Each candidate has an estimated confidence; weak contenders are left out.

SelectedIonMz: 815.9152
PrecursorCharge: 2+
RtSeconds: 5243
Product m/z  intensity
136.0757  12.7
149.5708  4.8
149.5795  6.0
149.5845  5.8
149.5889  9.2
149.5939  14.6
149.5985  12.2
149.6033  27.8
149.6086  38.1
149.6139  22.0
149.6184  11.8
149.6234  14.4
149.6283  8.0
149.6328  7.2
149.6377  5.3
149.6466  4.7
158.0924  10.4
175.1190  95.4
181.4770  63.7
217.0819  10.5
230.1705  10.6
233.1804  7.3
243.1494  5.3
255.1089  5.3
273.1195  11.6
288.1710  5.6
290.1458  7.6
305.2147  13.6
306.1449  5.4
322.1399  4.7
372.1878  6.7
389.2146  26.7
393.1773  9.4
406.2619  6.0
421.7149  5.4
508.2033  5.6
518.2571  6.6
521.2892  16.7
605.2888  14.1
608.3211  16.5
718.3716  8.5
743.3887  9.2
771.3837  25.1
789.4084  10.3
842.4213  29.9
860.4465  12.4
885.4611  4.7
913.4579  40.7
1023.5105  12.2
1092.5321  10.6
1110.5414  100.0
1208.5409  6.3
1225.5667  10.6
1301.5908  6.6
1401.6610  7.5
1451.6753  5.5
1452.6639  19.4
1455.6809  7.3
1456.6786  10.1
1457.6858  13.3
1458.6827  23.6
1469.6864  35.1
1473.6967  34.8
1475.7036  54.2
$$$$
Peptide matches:
1. [TMTpro]-TDSYAAISEVDR [0.99]
Modified residues: a TMTpro tag on the N-terminus
Formula: C63[13C]7H112N16[15N]2O26
Theoretical neutral mass: 1629.8171 Da
Mass error: -0.7 ppm
Bond coverage: 11 of 11
From protein: Clathrin light chain A (Clta, O08585)
Taxon: Mus musculus
Observed mass: 1629.816 Da
Cleavage: one end was not made by the enzyme
Order not fixed by the main ion series: none
Fragment assignments:
| m/z | ion |
|---|---|
| 136.0757 | immonium Y |
| 158.0924 | y1-NH3+ |
| 175.1190 | y1+ |
| 217.0819 | internal SE |
| 273.1195 | y2-NH3+ |
| 290.1458 | y2+ |
| 305.2147 | whole tag |
| 306.1449 | internal YAA |
| 322.1399 | internal SYA |
| 372.1878 | y3-NH3+ |
| 389.2146 | y3+ |
| 393.1773 | internal SYAA |
| 406.2619 | b1+ |
| 518.2571 | y4+ |
| 521.2892 | b2+ |
| 605.2888 | y5+ |
| 608.3211 | b3+ |
| 718.3716 | y6+ |
| 743.3887 | a4+ |
| 771.3837 | b4+ |
| 789.4084 | y7+ |
| 842.4213 | b5+ |
| 860.4465 | y8+ |
| 885.4611 | a6+ |
| 913.4579 | b6+ |
| 1023.5105 | y9+ |
| 1092.5321 | y10-H2O+ |
| 1110.5414 | y10+ |
| 1208.5409 | y11-NH3+ |
| 1225.5667 | y11+ |

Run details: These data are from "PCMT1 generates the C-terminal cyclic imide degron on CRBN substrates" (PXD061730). Species in the dataset: Homo sapiens and Mus musculus. Sample details: run type: fraction series; material: hippocampus; tmt channels: wild type and Crbn knockout mice (4 each); fraction: 10. Protease: trypsin. Precursors were fragmented using HCD; instrument: Orbitrap Eclipse.